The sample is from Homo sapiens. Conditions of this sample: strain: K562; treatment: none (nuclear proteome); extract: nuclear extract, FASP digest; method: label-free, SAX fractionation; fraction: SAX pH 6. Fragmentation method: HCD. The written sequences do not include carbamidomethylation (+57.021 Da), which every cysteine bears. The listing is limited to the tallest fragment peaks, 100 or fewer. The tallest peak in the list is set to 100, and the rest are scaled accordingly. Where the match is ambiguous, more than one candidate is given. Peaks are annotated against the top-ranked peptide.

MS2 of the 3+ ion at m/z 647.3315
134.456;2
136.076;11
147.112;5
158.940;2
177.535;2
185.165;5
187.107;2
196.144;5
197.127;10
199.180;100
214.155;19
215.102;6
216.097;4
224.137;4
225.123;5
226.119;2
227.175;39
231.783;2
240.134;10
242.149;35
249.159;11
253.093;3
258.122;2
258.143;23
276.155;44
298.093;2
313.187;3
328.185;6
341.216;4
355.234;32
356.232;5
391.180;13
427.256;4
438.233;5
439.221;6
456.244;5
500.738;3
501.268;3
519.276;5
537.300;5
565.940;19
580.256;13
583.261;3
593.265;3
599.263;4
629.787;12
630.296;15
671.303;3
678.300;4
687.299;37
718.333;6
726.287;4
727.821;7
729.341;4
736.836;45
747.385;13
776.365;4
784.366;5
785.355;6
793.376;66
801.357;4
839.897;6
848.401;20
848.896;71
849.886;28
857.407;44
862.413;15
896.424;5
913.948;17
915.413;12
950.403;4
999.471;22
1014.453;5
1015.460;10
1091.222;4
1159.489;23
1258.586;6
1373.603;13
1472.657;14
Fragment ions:
y1 +K: 147.11
y2 +E: 276.16
y3 +D: 391.18
y4 +K: 519.28
y6 +VE: 747.39
y7 +D: 862.41
y8 +H: 999.47
y9++ +C: 580.26
y10++ +V: 629.79
y11 +D: 1373.60
y11++: 687.30
y12 +V: 1472.66
y12++: 736.84
y13++ +I: 793.38
y14++ +Q: 857.41
y15++ +L: 913.95
b2 +IL: 227.18
b3 +Q: 355.23
y2-H2O: 258.14
y4-H2O: 501.27
y11-H2O++: 678.30
y13-H2O++: 784.37
y14-H2O++: 848.40
y14-NH3++: 848.90
a2: 199.18
internal VD-CO: 187.11
internal LQ-CO: 214.16
internal VD: 215.10
internal LQ: 242.15
internal HD: 253.09
internal CH: 298.09
internal IVD: 328.19
internal QIV: 341.22
internal IVDV: 427.26
internal QIVD: 456.24
Rank 1: ILQIVDVCHDVEKDEK (0.99)
Chemical formula: C83H138N22O29S | Precursor mass error: +0.3 ppm | Share of listed intensity explained: 73% | Protein match: Probable ATP-dependent RNA helicase DDX5 (DDX5, P17844) | Observed mass: 1938.973 Da | Stretches of unproven order: V11-E12